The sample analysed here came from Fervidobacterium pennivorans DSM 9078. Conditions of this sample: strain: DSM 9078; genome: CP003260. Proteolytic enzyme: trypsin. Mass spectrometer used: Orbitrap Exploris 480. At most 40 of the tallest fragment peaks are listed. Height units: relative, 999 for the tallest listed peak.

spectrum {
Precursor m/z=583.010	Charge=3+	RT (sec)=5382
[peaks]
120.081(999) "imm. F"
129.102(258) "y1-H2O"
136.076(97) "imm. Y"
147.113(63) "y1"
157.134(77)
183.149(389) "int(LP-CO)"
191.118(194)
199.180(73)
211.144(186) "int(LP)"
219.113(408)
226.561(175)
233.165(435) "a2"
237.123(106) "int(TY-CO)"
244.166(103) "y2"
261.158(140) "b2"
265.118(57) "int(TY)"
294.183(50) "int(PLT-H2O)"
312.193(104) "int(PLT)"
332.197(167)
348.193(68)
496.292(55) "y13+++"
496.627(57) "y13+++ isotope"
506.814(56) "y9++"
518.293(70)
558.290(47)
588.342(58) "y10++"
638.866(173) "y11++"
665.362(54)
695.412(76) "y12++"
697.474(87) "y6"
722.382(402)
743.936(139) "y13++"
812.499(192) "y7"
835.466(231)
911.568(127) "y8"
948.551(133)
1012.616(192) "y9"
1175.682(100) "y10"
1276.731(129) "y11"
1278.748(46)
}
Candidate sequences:
#1 FLPLTYTVDALRLPK (prob. 99%)
Monoisotopic mass: 1746.0080 Da
Explained intensity: 67%
Bonds covered: 10 of 14
Taxon: Fervidobacterium pennivorans
Precursor neutral mass: 1746.008 Da
Stretches of unproven order: F1-L2, A10-L13
Looks chimeric with: FALLGFGLSNK, charge 2, m/z 583.83; its peaks: 219.113: b2, 332.197: b3, 518.293: y5, 665.362: y6, 722.382: y7, 835.466: y8, 948.551: y9